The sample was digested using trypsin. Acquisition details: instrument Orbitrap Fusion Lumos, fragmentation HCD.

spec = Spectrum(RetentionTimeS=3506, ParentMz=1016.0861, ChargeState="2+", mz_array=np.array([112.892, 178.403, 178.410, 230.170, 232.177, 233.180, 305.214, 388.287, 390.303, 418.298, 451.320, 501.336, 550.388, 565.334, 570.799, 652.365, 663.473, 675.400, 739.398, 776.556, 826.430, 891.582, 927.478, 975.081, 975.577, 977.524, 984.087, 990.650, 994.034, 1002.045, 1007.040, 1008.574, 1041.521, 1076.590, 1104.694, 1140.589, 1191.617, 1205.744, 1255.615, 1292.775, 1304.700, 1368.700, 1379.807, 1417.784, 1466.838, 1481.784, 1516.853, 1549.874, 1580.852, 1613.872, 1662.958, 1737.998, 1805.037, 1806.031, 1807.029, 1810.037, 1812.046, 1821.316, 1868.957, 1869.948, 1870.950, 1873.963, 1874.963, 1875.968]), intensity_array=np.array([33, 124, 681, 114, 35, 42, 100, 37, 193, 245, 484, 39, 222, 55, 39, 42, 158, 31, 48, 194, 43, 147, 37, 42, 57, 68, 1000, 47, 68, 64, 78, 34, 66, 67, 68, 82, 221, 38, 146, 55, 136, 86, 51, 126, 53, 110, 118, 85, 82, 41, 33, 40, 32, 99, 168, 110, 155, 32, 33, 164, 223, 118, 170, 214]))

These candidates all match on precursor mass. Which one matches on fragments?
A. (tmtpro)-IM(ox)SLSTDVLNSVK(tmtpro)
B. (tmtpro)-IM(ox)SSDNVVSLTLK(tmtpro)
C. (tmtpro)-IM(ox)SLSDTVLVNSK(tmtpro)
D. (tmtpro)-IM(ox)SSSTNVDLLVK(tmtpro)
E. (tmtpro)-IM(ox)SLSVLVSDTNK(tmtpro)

Choice D, (tmtpro)-IM(ox)SSSTNVDLLVK(tmtpro). Matched ions (b and y): 10 for A, 10 for B, 8 for C, 24 for D and 8 for E.

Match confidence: very high
Fragment annotation: 451.320 -> y1 | 550.388 -> y2 | 663.473 -> y3 | 776.556 -> y4 | 891.582 -> y5 | 990.650 -> y6 | 1104.694 -> y7 | 1205.744 -> y8 | 1292.775 -> y9 | 1379.807 -> y10 | 1466.838 -> y11 | 1613.872 -> y12 | 418.298 -> b1 | 565.334 -> b2 | 652.365 -> b3 | 739.398 -> b4 | 826.430 -> b5 | 927.478 -> b6 | 1041.521 -> b7 | 1140.589 -> b8 | 1255.615 -> b9 | 1368.700 -> b10 | 1481.784 -> b11 | 1580.852 -> b12 | 1549.874 -> y12-CH4SO | 501.336 -> b2-CH4SO | 675.400 -> b4-CH4SO | 977.524 -> b7-CH4SO | 1076.590 -> b8-CH4SO | 1191.617 -> b9-CH4SO | 1304.700 -> b10-CH4SO | 1417.784 -> b11-CH4SO | 1516.853 -> b12-CH4SO | 390.303 -> a1 | 984.087 -> p-CH4SO++ | 305.214 -> intact tag